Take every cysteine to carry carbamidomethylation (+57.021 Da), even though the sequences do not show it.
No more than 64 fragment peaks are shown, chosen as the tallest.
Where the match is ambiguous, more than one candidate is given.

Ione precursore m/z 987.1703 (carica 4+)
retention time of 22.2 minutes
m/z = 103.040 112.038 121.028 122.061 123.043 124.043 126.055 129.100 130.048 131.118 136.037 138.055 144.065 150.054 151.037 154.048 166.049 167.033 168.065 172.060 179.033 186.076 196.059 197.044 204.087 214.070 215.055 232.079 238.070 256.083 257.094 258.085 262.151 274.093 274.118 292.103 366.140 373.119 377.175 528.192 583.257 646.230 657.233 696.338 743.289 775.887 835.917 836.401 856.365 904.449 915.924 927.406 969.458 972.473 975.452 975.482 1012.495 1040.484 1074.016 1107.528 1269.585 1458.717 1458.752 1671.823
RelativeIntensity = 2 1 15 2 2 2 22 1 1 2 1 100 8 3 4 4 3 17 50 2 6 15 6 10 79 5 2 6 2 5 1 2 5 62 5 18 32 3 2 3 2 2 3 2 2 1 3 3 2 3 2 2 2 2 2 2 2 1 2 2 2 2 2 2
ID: LCPDCPLLAPLNDSR, glycosylated (about 2205 Da of glycan, composition uncertain)
Chance of being right: 0.90
Fragment ions: 138.055: HexNAc fragment oxonium, 204.087: HexNAc oxonium, 274.093: NeuAc-H2O oxonium, 168.065: HexNAc-2H2O oxonium, 366.140: HexHexNAc oxonium, 292.103: NeuAc oxonium, 186.076: HexNAc-H2O oxonium, 144.065: HexNAc fragment oxonium, 274.118: b2, 262.151: y2, 528.192: Hex2HexNAc oxonium, 657.233: HexHexNAcNeuAc oxonium, 373.119: int. CPD, 646.230: b5, 972.473: Y1++, 743.289: b6, 696.338: int. PDCPLL, 856.365: b7, 1074.016: Y2++, 969.458: b8, 1012.495: a9, 377.175: y3, 1040.484: b9

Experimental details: The sample under study is from Homo sapiens. Recorded for this sample: strain: SH-SY5Y; material: culture medium (secretome); differentiation: retinoic acid and BDNF; dose: 100 µg/mL; medium: DMEM with 10% FBS; method: nanoLC ZenoTOF 7600 DDA. The proteins were cleaved with trypsin. Dissociation method: HCD.